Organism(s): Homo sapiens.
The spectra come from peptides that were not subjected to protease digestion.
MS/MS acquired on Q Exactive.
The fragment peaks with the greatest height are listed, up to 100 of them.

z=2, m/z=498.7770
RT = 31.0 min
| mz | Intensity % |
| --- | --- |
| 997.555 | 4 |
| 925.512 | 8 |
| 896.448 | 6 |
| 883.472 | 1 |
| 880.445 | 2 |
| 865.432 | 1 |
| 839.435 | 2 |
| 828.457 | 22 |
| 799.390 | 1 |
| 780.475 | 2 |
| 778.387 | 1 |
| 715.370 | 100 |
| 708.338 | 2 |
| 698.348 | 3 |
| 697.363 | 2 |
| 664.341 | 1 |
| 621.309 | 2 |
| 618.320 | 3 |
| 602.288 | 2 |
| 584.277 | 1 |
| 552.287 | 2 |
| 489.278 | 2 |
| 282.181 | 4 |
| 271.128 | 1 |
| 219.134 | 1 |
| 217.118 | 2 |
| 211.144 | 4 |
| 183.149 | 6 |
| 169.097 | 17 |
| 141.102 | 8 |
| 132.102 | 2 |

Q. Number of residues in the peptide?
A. Residue count: 9.

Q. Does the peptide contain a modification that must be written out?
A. No reportable modification.

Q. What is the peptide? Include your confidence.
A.
1) APLPERNSL (prob. 99%)

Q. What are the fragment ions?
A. 132.102 y1, 141.102 a2, 169.097 b2, 183.149 internal-PL-CO, 211.144 internal-PL, 219.134 y2, 282.181 b3, 489.278 y4, 584.277 internal-PERNS, 618.320 y5, 697.363 y6-H2O, 698.348 y6-NH3, 715.370 y6, 828.457 y7, 925.512 y8

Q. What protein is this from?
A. Equilibrative nucleoside transporter 1 (SLC29A1, Q99808), residues 68 to 76.

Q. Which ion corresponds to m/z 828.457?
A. Peak at m/z 828.457, assigned y7: the last 7 residues (LPERNSL), charge 1+.

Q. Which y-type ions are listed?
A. y1, y2, y4, y5, y6, y7 and y8.